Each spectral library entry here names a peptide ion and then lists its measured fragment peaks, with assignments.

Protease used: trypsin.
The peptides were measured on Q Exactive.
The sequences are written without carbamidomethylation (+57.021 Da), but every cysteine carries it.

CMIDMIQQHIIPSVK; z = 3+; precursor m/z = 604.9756
125.072 28
129.102 147 [y1-H2O]
130.086 134 [y1-NH3]
133.043 128 [a1]
136.076 68
147.113 159 [y1]
173.074 58
175.119 37
199.053 135
199.070 34
201.070 32
207.114 34
215.139 41
216.080 1000
217.137 61
219.080 50
228.112 29
229.118 40 [int. ID]
246.182 45 [y2]
247.056 32
257.126 30 [int. QQ]
261.090 40
264.084 496 [a2]
266.149 35 [int. PSV-H2O]
284.162 35 [int. PSV]
292.078 441 [b2]
332.160 53
333.213 33 [y3]
360.158 200 [int. MID]
397.249 47 [y7(2+)]
412.253 47 [y4-H2O]
430.266 623 [y4]
543.350 147 [y5]
581.850 64 [y10(2+)]
647.873 53
656.435 41 [y6]
704.892 56
705.384 188
761.430 73 [y13(2+)]
761.928 195
793.494 54 [y7]
866.414 131
979.499 144
1032.596 57
1092.586 153
Estimated probability: 99%

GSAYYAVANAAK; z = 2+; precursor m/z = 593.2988
153.067 65
158.093 589
175.119 155
186.088 944
187.145 84
198.088 449 [b3-H2O]
199.181 292
201.124 110 [y2-NH3]
207.113 259
215.139 93
216.098 140 [b3]
218.150 73 [y2]
235.108 351
240.134 111
249.160 155
250.118 96
257.125 127 [int. ANA]
259.093 98
277.084 76
279.134 339
281.163 105
299.061 89
299.139 258
299.172 485
308.124 81
315.168 76
316.130 84
327.136 109
334.142 99
344.146 82
351.169 91 [a4]
355.068 132
379.162 94 [b4]
403.231 164 [y4]
444.186 107
444.245 765
474.267 400 [y5]
500.238 87
523.264 423
573.335 271 [y6]
590.296 103
644.377 708 [y7]
723.346 612
807.441 563 [y8]
830.851 98
886.405 1000
961.481 407
999.494 379
Estimated probability: 99%

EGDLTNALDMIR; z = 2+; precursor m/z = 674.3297
102.055 134 [a1]
120.081 790
136.075 669
159.092 674
169.061 167 [b2-H2O]
175.119 275 [y1]
176.106 231
201.123 490 [int. DL-CO]
215.139 166 [int. LT]
221.128 547
229.118 223 [int. DL]
244.165 260
249.122 214
284.087 729 [b3-H2O]
288.134 219
302.096 263 [b3]
351.165 220
387.189 167
419.244 179 [y3]
464.223 172
480.211 217
534.267 262 [y4]
640.400 190
647.352 540 [y5]
718.385 196 [y6]
832.424 1000 [y7]
854.491 224
933.476 775 [y8]
Estimated probability: 99%

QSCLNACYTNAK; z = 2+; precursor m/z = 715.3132
170.092 98
198.088 185 [b2-H2O]
216.098 149 [b2]
218.150 189 [y2]
332.195 206 [y3]
341.092 1000
358.118 169 [b3-H2O]
359.102 700 [b3-NH3]
376.128 178 [b3]
381.177 191
433.241 494 [y4]
596.307 177 [y5]
657.264 222 [b6-NH3]
706.307 520 [precursor-H2O(2+)]
756.336 411 [y6]
827.375 593 [y7]
924.393 239 [y8-NH3]
941.423 761 [y8]
1214.523 378 [y10]
Estimated probability: 99%

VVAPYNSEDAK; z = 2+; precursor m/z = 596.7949
84.081 40 [Imm-K-NH3]
86.097 45
88.040 34 [Imm-D]
102.055 141 [Imm-E]
110.071 37
115.050 105
129.102 130 [y1-H2O]
130.049 41
136.075 138 [Imm-Y]
141.102 100 [int. AP-CO]
147.112 103 [y1]
159.113 48
169.060 32
169.096 108 [int. AP]
171.135 41
171.149 906 [a2]
175.071 41
175.118 57
186.087 133
187.106 40
199.144 1000 [b2]
209.091 34
218.149 230 [y2]
233.128 114 [int. PY-CO]
244.092 40
246.156 29
261.122 34 [int. PY]
270.181 150 [b3]
284.123 107
310.174 37
313.113 93
313.149 29
331.123 51
375.167 30 [int. PYN]
384.187 38
412.181 44
462.208 339 [y8(2+)]
497.726 114 [y9(2+)]
502.282 32
549.243 37
577.329 47
627.280 51
663.291 150 [y6]
705.382 53
706.270 42 [int. PYNSED]
762.409 526
777.301 98
790.343 101
826.356 184 [y7]
837.411 53
861.476 92
891.399 56
923.411 471 [y8]
938.454 46
948.504 95
994.445 448 [y9]
1009.494 44
Estimated probability: 99%

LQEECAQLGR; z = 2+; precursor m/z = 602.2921
162.058 29
175.119 50 [y1]
185.166 38
190.054 244
208.097 62
223.109 45
225.124 204 [b2-NH3]
232.142 213 [y2]
241.083 50
242.150 352 [b2]
305.080 115
345.224 141 [y3]
360.134 36 [int. CAQ]
370.124 39
376.120 42
387.149 36 [int. QEE]
416.215 40
473.285 65 [y4]
536.747 54 [y9-H2O(2+)]
544.323 168 [y5]
665.294 41
704.350 212 [y6]
833.398 333 [y7]
944.445 57
945.421 59 [y8-NH3]
962.438 1000 [y8]
1014.419 59
1073.470 57 [y9-NH3]
1074.485 67
Estimated probability: 99%